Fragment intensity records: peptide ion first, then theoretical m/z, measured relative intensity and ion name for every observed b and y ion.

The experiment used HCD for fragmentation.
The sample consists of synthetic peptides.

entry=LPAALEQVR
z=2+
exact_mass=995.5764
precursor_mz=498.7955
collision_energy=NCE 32
Peak, M/Z, RA, assignment
1, 175.119, 0.120, y1
2, 211.144, 0.130, b2
3, 274.187, 0.030, y2
4, 282.181, 0.050, b3
5, 353.218, 0.070, b4
6, 402.246, 0.080, y3
7, 442.253, 1.000, y8++
8, 531.289, 0.210, y4
9, 644.373, 0.270, y5
10, 715.410, 0.550, y6
11, 786.447, 0.740, y7
12, 883.500, 0.210, y8

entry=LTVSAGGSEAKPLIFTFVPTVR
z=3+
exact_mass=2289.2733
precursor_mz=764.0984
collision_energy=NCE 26
Peak, M/Z, RA, assignment
1, 175.119, 0.042, y1
2, 215.139, 0.347, b2
3, 236.648, 0.032, y4++
4, 286.182, 0.021, y5++
5, 314.207, 0.042, b3
6, 375.235, 0.011, y3
7, 401.239, 0.105, b4
8, 410.240, 0.021, y7++
9, 472.288, 0.705, y4
10, 483.774, 0.042, y8++
11, 529.298, 0.032, b6
12, 571.356, 0.284, y5
13, 586.320, 0.011, b7
14, 606.335, 0.042, b13++
15, 645.384, 0.084, y11++
16, 662.877, 0.053, b14++
17, 673.352, 0.021, b8
18, 709.432, 0.084, y12++
19, 718.425, 0.411, y6
20, 736.411, 0.032, b15++
21, 744.951, 0.074, y13++
22, 786.935, 0.042, b16++
23, 802.394, 0.021, b9
24, 809.472, 0.042, y14++
25, 819.472, 0.442, y7
26, 852.988, 0.105, y15++
27, 873.431, 0.042, b10
28, 881.499, 0.221, y16++
29, 910.004, 1.000, b18++
30, 945.528, 0.484, y18++
31, 966.541, 0.463, y8
32, 989.044, 0.979, y19++
33, 1001.526, 0.063, b11
34, 1038.578, 0.463, y20++
35, 1079.625, 0.095, y9
36, 1089.102, 0.095, y21++
37, 1192.709, 0.021, y10
38, 1211.663, 0.053, b13
39, 1289.762, 0.379, y11
40, 1324.747, 0.063, b14
41, 1417.857, 0.021, y12
42, 1471.816, 0.011, b15

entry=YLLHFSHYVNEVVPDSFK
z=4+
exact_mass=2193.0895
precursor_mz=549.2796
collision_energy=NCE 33
Peak, M/Z, RA, assignment
1, 147.113, 0.100, y1
2, 277.155, 0.120, b2
3, 294.181, 0.070, y2
4, 297.150, 0.300, y5++
5, 346.684, 0.010, y6++
6, 381.213, 0.220, y3
7, 390.239, 0.010, b3
8, 449.732, 0.090, b7++
9, 496.240, 0.140, y4
10, 517.761, 0.050, y9++
11, 527.298, 0.040, b4
12, 531.264, 0.240, b8++
13, 567.295, 0.040, y10++
14, 580.798, 0.170, b9++
15, 593.293, 1.000, y5
16, 634.312, 0.010, b16+++
17, 637.819, 0.470, b10++
18, 674.366, 0.050, b5
19, 692.361, 0.190, y6
20, 702.341, 0.790, b11++
21, 751.875, 0.050, b12++
22, 761.398, 0.030, b6
23, 791.430, 0.010, y7
24, 801.409, 0.010, b13++
25, 898.457, 0.090, b7
26, 1061.520, 0.060, b8
27, 1160.589, 0.060, b9
28, 1274.632, 0.010, b10
29, 1403.674, 0.010, b11

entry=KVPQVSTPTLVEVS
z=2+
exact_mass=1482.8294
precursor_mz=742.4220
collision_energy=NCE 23
Peak, M/Z, RA, assignment
1, 106.050, 0.030, y1
2, 205.118, 0.180, y2
3, 228.171, 0.100, b2
4, 334.161, 0.110, y3
5, 433.229, 0.040, y4
6, 453.282, 0.030, b4
7, 526.311, 0.170, b10++
8, 552.350, 0.100, b5
9, 575.845, 0.420, b11++
10, 639.382, 0.070, b6
11, 640.366, 1.000, b12++
12, 689.901, 0.420, b13++
13, 740.430, 0.090, b7
14, 744.414, 0.050, y7
15, 845.461, 0.020, y8
16, 938.531, 0.040, b9
17, 1051.615, 0.190, b10
18, 1150.683, 0.220, b11
19, 1256.673, 0.050, y12
20, 1279.726, 0.220, b12

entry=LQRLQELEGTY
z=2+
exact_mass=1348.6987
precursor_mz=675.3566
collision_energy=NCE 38
Peak, M/Z, RA, assignment
1, 182.081, 1.000, y1
2, 242.150, 0.150, b2
3, 283.129, 0.330, y2
4, 320.200, 0.060, b5++
5, 340.150, 0.030, y3
6, 384.722, 0.130, b6++
7, 398.251, 0.330, b3
8, 441.264, 0.030, b7++
9, 511.335, 0.110, b4
10, 639.394, 0.260, b5
11, 768.436, 0.890, b6
12, 881.520, 0.260, b7
13, 1010.563, 0.350, b8
14, 1067.584, 0.220, b9
15, 1108.563, 0.030, y9
16, 1168.632, 0.030, b10

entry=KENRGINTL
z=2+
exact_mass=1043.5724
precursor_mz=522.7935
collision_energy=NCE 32
Peak, M/Z, RA, assignment
1, 132.102, 0.230, y1
2, 233.150, 0.590, y2
3, 258.145, 0.040, b2
4, 347.193, 0.050, y3
5, 349.701, 0.080, b6++
6, 406.722, 0.400, b7++
7, 457.246, 0.460, b8++
8, 528.289, 0.130, b4
9, 585.310, 0.040, b5
10, 673.399, 0.060, y6
11, 698.394, 0.370, b6
12, 787.442, 0.590, y7
13, 812.437, 0.600, b7
14, 913.485, 0.130, b8
15, 916.485, 1.000, y8